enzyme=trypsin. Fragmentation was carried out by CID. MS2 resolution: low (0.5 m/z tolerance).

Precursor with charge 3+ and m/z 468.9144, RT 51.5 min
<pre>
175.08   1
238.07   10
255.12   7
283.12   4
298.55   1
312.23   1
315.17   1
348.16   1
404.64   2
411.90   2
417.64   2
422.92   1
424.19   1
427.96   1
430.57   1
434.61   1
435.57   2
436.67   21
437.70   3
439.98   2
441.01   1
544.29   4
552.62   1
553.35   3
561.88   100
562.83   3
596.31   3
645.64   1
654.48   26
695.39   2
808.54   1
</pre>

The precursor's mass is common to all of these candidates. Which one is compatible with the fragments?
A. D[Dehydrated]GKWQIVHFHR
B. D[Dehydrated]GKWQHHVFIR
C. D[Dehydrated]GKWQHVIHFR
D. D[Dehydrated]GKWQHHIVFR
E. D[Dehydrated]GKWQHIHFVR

Choose A, D[Dehydrated]GKWQIVHFHR.

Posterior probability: 90%
Annotated peaks: 255.12 is a3, 283.12 is b3, 404.64 is y6^2, 417.64 is y9^3, 436.67 is y10^3, 561.88 is y8^2, 596.31 is y4, 654.48 is y10^2, 695.39 is y5